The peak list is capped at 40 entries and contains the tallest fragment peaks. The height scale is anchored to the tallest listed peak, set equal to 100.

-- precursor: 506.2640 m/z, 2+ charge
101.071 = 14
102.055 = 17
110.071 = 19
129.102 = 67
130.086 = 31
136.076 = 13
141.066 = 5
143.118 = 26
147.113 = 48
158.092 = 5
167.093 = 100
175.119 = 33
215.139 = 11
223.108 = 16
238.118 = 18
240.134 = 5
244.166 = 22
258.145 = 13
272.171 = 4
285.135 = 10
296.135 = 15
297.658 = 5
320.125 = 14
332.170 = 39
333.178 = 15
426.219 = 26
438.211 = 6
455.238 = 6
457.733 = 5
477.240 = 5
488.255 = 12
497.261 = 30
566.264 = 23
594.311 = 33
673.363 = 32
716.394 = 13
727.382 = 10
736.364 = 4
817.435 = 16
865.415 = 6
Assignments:
| m/z | ion |
|---|---|
| 167.09 | a(1) |
| 129.10 | y(1)-H2O |
| 147.11 | y(1) |
| 130.09 | y(1)-NH3 |
| 497.26 | p-H2O²⁺ |
| 566.26 | b(5) |
| 110.07 | immonium H |
| 102.06 | immonium E |
| 817.44 | y(8) |
| 296.14 | b(2) |
| 333.18 | y(3) |
| 101.07 | immonium Q |
| 258.15 | y(2)-H2O |
| 716.39 | y(7) |
| 438.21 | b(4) |
| 865.42 | b(8) |
| 736.36 | b(7) |
Call: H(+57.02)TAAQLGEK [medium] or (+57.02)-HTAAQLGEK [very low]
Precursor neutral mass: 1010.513 Da

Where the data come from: Species sampled: Mus musculus. Protease used: trypsin. Which instrument and fragmentation? Q Exactive and HCD.